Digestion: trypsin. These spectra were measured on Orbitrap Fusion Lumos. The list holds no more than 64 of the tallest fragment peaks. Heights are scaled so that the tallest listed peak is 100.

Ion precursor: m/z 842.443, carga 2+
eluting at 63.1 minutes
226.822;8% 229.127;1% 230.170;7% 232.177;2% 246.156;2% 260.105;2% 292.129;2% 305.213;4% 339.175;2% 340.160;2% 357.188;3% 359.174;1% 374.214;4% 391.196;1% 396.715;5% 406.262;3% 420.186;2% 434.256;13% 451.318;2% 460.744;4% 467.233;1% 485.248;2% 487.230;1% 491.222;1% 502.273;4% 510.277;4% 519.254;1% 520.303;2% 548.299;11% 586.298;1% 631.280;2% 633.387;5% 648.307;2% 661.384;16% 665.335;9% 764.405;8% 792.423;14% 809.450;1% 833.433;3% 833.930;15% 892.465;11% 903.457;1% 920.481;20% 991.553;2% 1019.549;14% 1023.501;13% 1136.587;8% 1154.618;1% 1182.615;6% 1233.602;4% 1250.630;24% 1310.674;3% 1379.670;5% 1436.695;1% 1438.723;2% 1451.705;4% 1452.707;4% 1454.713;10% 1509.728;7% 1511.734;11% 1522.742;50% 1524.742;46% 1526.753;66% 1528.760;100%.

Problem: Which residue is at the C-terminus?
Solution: Arginine [R].

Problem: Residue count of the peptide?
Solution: 11 residues.

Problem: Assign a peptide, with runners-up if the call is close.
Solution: (+304.21)-ENLMQVYQQAR (near certain, 99%)

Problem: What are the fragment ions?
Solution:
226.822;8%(?) 229.127;1%(y2-NH3) 230.170;7%(?) 232.177;2%(?) 246.156;2%(y2) 260.105;2%(?) 292.129;2%(?) 305.213;4%(tag ion) 339.175;2%(?) 340.160;2%(?) 357.188;3%(y3-NH3) 359.174;1%(internal NLM) 374.214;4%(y3) 391.196;1%(internal QVY) 396.715;5%(?) 406.262;3%(a1) 420.186;2%(internal YQQ) 434.256;13%(b1) 451.318;2%(?) 460.744;4%(?) 467.233;1%(?) 485.248;2%(y4-NH3) 487.230;1%(internal NLMQ) 491.222;1%(internal YQQA) 502.273;4%(y4) 510.277;4%(?) 519.254;1%(internal QVYQ) 520.303;2%(a2) 548.299;11%(b2) 586.298;1%(?) 631.280;2%(?) 633.387;5%(a3) 648.307;2%(y5-NH3) 661.384;16%(b3) 665.335;9%(y5) 764.405;8%(y6) 792.423;14%(b4) 809.450;1%(?) 833.433;3%(precursor-H2O^2+) 833.930;15%(precursor-NH3^2+) 892.465;11%(y7) 903.457;1%(b5-NH3) 920.481;20%(b5) 991.553;2%(a6) 1019.549;14%(b6) 1023.501;13%(y8) 1136.587;8%(y9) 1154.618;1%(a7) 1182.615;6%(b7) 1233.602;4%(y10-NH3) 1250.630;24%(y10) 1310.674;3%(b8) 1379.670;5%(?) 1436.695;1%(?) 1438.723;2%(b9) 1451.705;4%(?) 1452.707;4%(?) 1454.713;10%(?) 1509.728;7%(?) 1511.734;11%(?) 1522.742;50%(?) 1524.742;46%(?) 1526.753;66%(?) 1528.760;100%(?).

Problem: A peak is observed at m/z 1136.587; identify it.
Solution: The identity of the m/z 1136.587 peak is y9: the last 9 residues (LMQVYQQAR), charge 1+.